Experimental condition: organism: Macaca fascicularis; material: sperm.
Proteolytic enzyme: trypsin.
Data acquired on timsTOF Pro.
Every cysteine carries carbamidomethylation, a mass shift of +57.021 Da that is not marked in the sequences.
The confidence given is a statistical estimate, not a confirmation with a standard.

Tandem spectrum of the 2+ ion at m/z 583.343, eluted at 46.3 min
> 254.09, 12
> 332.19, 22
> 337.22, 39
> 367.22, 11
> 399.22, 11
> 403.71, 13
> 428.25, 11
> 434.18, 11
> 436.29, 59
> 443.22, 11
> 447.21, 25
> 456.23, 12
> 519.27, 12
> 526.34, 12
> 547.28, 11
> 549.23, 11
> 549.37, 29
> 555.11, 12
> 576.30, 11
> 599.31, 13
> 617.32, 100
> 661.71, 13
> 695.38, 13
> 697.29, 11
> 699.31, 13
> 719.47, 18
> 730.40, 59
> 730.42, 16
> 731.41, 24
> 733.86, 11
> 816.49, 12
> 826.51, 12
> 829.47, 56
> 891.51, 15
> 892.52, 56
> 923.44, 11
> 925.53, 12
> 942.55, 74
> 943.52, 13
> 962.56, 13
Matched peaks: -
ID: unidentified